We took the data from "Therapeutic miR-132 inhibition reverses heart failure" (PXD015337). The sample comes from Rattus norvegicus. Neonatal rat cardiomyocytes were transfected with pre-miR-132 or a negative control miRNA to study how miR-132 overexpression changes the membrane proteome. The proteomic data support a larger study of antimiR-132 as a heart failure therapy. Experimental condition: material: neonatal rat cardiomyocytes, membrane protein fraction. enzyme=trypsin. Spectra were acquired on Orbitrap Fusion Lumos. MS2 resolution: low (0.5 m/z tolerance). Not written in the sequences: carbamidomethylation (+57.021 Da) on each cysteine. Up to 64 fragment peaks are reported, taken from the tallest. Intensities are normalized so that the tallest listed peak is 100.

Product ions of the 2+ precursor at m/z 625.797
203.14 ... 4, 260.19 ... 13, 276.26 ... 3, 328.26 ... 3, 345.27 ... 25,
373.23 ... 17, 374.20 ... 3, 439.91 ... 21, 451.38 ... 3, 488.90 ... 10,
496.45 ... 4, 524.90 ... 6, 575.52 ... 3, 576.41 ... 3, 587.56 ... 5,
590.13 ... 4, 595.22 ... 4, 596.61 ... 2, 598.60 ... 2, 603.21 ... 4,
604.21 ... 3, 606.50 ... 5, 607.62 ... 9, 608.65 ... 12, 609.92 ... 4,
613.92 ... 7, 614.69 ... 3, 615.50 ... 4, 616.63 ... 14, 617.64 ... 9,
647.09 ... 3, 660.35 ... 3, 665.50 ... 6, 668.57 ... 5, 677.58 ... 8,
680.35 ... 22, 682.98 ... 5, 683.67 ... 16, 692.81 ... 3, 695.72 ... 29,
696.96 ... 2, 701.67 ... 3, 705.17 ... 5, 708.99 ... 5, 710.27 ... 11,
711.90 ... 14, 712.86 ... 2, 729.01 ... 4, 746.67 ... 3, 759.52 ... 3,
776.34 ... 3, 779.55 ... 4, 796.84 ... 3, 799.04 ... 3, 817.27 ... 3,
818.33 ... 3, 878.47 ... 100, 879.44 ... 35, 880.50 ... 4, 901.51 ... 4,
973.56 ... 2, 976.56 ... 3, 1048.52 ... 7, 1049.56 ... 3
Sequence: AMGLPCSTTQGK
Match confidence: 0.90
Mods: only the fixed ones
Calculated mass: 1249.5795 Da
Share of listed intensity explained: 46%
Cleavages seen: 3 of 11
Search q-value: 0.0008
Source protein: Alpha-mannosidase 2 (Man2a1, P28494)
Measured neutral mass: 1249.579 Da
Stretches of unproven order: A1-M2, P5-K12
Peak annotations:
203.14 ... 4 b2, 260.19 ... 13 b3, 276.26 ... 3 unassigned, 328.26 ... 3 unassigned, 345.27 ... 25 a4,
373.23 ... 17 b4, 374.20 ... 3 b4 isotope, 439.91 ... 21 y8++, 451.38 ... 3 unassigned, 488.90 ... 10 unassigned,
496.45 ... 4 unassigned, 524.90 ... 6 unassigned, 575.52 ... 3 unassigned, 576.41 ... 3 unassigned, 587.56 ... 5 unassigned,
590.13 ... 4 unassigned, 595.22 ... 4 unassigned, 596.61 ... 2 unassigned, 598.60 ... 2 unassigned, 603.21 ... 4 unassigned,
604.21 ... 3 unassigned, 606.50 ... 5 unassigned, 607.62 ... 9 unassigned, 608.65 ... 12 unassigned, 609.92 ... 4 unassigned,
613.92 ... 7 unassigned, 614.69 ... 3 unassigned, 615.50 ... 4 unassigned, 616.63 ... 14 parent-H2O++, 617.64 ... 9 unassigned,
647.09 ... 3 unassigned, 660.35 ... 3 unassigned, 665.50 ... 6 unassigned, 668.57 ... 5 unassigned, 677.58 ... 8 unassigned,
680.35 ... 22 unassigned, 682.98 ... 5 unassigned, 683.67 ... 16 unassigned, 692.81 ... 3 unassigned, 695.72 ... 29 unassigned,
696.96 ... 2 unassigned, 701.67 ... 3 unassigned, 705.17 ... 5 unassigned, 708.99 ... 5 unassigned, 710.27 ... 11 unassigned,
711.90 ... 14 unassigned, 712.86 ... 2 unassigned, 729.01 ... 4 unassigned, 746.67 ... 3 unassigned, 759.52 ... 3 unassigned,
776.34 ... 3 unassigned, 779.55 ... 4 unassigned, 796.84 ... 3 unassigned, 799.04 ... 3 unassigned, 817.27 ... 3 unassigned,
818.33 ... 3 unassigned, 878.47 ... 100 y8, 879.44 ... 35 y8 isotope, 880.50 ... 4 unassigned, 901.51 ... 4 b9-H2O,
973.56 ... 2 y9-H2O, 976.56 ... 3 unassigned, 1048.52 ... 7 y10, 1049.56 ... 3 y10 isotope